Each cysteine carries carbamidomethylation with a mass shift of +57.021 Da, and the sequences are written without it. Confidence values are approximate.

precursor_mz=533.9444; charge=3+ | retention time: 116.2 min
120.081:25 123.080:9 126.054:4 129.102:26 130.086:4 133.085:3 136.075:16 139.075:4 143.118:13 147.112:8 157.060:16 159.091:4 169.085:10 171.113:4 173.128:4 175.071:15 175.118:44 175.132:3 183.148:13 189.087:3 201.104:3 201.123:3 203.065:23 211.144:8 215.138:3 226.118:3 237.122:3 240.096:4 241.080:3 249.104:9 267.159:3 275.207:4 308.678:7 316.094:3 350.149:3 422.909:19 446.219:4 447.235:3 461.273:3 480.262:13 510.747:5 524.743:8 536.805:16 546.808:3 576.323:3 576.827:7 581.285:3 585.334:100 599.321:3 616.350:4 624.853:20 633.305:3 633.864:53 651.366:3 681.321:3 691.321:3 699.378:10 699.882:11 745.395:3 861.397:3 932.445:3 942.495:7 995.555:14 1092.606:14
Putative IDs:
- SDMPPLTLEGIRDR, 99%
Monoisotopic mass: 1598.8086 Da; Precursor error: +1.7 ppm; Explained intensity: 61%; Neutral mass: 1598.811 Da; Cleavage: one end was not made by the enzyme
Labelled peaks:
y1 +R 175.118
y5 616.350
y5^2+ 308.678
y6 +E 745.395
y8^2+ +TL 480.262
y9^2+ +L 536.805
y10^2+ +P 585.334
y11^2+ +P 633.864
y11^3+ 422.909
y12^2+ +M 699.378
b2 +SD 203.065
y5-17 599.321
y8-17 942.495
y10-18^2+ 576.323
y11-18^2+ 624.853
b3-18 316.094
a2 175.071
int. GI-28 143.118
int. GI 171.113
int. PL-28 183.148
int. PL 211.144
int. LT 215.138
int. PPLTLE 651.366
y12^2+ 13C 699.882

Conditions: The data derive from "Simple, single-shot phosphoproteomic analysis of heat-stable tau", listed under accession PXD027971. Species in the dataset: Macaca mulatta and Rattus norvegicus. Sample details: material: dorsolateral prefrontal cortex; time: 15.5 years of age; age group: young; extract: heat-stable fraction, total lysate (unenriched). The digest was prepared with trypsin. Instrument used: Q Exactive.